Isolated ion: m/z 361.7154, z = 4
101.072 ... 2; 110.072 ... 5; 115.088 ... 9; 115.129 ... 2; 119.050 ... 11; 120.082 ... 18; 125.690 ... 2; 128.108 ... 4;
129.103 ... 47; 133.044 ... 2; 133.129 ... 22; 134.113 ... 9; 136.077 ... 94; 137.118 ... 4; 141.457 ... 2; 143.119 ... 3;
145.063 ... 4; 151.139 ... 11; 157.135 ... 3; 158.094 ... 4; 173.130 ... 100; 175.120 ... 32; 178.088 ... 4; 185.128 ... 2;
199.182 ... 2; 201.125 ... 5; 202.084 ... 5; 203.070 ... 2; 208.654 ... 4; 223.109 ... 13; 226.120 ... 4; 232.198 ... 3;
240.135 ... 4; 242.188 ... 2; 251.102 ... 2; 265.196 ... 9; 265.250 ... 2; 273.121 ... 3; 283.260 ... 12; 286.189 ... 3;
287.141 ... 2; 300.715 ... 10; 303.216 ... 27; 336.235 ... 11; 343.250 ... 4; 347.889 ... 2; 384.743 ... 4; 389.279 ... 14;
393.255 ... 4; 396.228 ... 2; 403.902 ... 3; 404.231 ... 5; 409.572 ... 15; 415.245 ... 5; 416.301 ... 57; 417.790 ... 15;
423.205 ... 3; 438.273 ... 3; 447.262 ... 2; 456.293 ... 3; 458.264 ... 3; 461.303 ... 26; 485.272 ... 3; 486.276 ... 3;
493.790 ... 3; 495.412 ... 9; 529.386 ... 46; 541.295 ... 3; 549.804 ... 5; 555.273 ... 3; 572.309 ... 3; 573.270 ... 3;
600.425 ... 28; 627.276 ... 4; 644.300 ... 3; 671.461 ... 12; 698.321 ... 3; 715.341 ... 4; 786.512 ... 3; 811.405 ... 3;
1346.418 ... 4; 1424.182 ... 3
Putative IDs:
  SIKENSNAAIIKR	0.99
Mods: none | Chemical formula: C61H110N20O20 | Monoisotopic mass: 1442.8205 Da | Error: +8.3 ppm | Explained intensity: 47% | Bond coverage: 10 of 12 | Source protein: General transcription factor IIH subunit 1 (GTF2H1, P32780) | Location: 294-306 | Observed mass: 1442.832 Da
Matched peaks: 175.120: y1 +R | 303.216: y2 +K | 416.301: y3 +I | 208.654: y3 2+ | 529.386: y4 +I | 265.196: y4 2+ | 600.425: y5 +A | 300.715: y5 2+ | 671.461: y6 +A | 336.235: y6 2+ | 393.255: y7 2+ +N | 493.790: y9 2+ +NS | 415.245: y11 3+ +KE | 201.125: b2 +SI | 458.264: b4 +KE | 572.309: b5 +N | 158.094: y1-NH3 | 286.189: y2-NH3 | 384.743: y7-NH3 2+ | 549.804: y10-NH3 2+ | 173.130: a2 | 157.135: internal AI-CO | 185.128: internal AI | 202.084: internal NS | 242.188: internal IK | 273.121: internal SNA | 485.272: internal IKEN

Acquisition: The sample was sourced from Homo sapiens. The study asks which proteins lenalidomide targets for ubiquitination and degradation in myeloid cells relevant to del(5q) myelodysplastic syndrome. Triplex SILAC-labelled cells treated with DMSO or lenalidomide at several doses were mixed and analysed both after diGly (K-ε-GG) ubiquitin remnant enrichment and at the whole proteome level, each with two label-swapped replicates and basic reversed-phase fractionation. Sample details: extract: whole proteome; method: triplex SILAC (light/medium/heavy), basic reversed-phase fractionation, Q Exactive; silac mix: light DMSO, medium lenalidomide 1 uM, heavy lenalidomide 10 uM; fraction: 19. The proteins underwent trypsin digestion. Fragmentation was done with HCD.